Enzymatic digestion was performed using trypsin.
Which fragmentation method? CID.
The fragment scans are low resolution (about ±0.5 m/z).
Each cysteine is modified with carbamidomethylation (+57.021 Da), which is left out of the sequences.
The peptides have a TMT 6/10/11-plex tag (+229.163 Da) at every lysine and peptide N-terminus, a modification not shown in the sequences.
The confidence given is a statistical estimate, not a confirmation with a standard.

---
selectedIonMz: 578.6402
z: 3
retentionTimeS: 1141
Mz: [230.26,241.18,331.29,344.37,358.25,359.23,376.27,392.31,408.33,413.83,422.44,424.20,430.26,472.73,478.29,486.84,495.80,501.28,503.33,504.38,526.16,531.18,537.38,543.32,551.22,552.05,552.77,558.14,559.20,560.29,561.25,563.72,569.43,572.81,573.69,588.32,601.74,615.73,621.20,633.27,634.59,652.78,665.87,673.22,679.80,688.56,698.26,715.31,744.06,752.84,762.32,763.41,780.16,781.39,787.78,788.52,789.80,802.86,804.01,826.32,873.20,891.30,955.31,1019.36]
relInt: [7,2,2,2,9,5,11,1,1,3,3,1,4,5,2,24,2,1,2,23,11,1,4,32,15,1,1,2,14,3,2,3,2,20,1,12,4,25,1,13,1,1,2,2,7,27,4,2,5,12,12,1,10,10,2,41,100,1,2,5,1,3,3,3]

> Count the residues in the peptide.
A total of 10 residues.

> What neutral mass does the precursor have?
It is 1732.899 Da, since (m/z − 1.00728) × 3 gives that value.

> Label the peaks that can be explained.
- 376.27: y1 +K
- 504.38: y2 +Q
- 633.27: y3 +E
- 762.32: y4 +E
- 891.30: y5 +E
- 1019.36: y6 +Q
- 588.32: y7²⁺ +R
- 688.56: y9²⁺ +AE
- 430.26: b2 +EA
- 559.20: b3 +E
- 422.44: b5²⁺ +RQ
- 486.84: b6²⁺ +E
- 551.22: b7²⁺ +E
- 615.73: b8²⁺ +E
- 698.26: b4-NH3
- 826.32: b5-NH3
- 358.25: y1-H2O or b4²⁺
- 572.81: precursor-H2O³⁺
- 560.29: b3 iso1
- 763.41: y4 iso1

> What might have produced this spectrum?
EAERQEEEQK
How sure: 0.99
Other candidates: none found

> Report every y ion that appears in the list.
y1, y2, y3, y4, y5, y6, y7 and y9.